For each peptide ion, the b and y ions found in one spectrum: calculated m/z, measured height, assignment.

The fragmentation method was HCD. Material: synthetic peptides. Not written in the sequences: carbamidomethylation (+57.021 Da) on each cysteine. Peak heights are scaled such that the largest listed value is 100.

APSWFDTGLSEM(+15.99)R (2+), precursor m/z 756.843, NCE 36
169.097 100 b2
175.119 36 y1
256.129 88 b3
322.154 26 y2
442.208 21 b4
451.197 4 y3
538.229 28 y4
589.277 4 b5
651.313 11 y5
708.334 37 y6
721.324 3 y12++
809.382 61 y7
924.409 74 y8
1071.478 76 y9
1257.557 17 y10
1344.589 27 y11

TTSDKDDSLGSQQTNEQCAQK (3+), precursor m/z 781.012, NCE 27
147.113 37 y1
203.103 34 b2
634.298 39 y5
682.302 44 b13++
732.826 46 b14++
763.340 61 y6
877.383 100 y7
963.427 42 b9
978.431 89 y8
1106.490 51 y9
1107.480 40 b11

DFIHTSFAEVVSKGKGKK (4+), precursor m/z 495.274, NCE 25
147.113 5 y1
263.103 15 b2
307.650 1 b5++
310.875 7 y9+++
351.166 3 b6++
353.889 5 y10+++
366.740 7 y7++
377.568 13 y11+++
416.274 38 y8++
424.701 5 b7++
426.591 5 y12+++
455.601 1 y13+++
460.219 11 b8++
465.808 41 y9++
489.284 6 y14+++
513.246 2 b4
517.346 1 y5
524.740 7 b9++
530.330 49 y10++
534.970 19 y15+++
565.848 32 y11++
572.665 100 y16+++
574.275 1 b10++
611.328 4 b17+++
621.688 7 y17+++
639.382 8 y12++
682.898 4 y13++
701.325 7 b6
732.473 2 y7
733.422 8 y14++
848.394 8 b7
919.431 6 b8
1048.473 6 b9

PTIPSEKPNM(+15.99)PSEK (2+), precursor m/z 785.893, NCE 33
147.113 11 y1
199.108 92 b2
312.192 13 b3
460.240 15 y4
630.300 89 y11++
686.842 19 y12++
818.371 55 y7
946.466 11 y8
1162.541 16 y10
1259.594 100 y11

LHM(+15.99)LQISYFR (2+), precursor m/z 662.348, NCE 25
175.119 6 y1
251.150 81 b2
398.186 24 b3
485.251 7 y3
511.270 8 b4
537.276 2 y8++
572.283 22 y4
605.805 100 y9++
639.328 7 b5
685.367 15 y5
752.412 9 b6
813.425 22 y6
926.509 39 y7
1073.545 90 y8

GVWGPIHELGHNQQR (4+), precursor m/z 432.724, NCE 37
157.097 36 b2
175.119 74 y1
303.178 19 y2
341.673 28 y5++
370.183 18 y6++
373.520 14 y9+++
431.236 34 y3
491.247 13 y8++
545.279 100 y4
559.776 66 y9++
616.318 17 y10++
682.338 15 y5
693.355 6 y12++
739.359 58 y6
852.443 60 y7
981.486 54 y8
1118.545 12 y9
1231.629 8 y10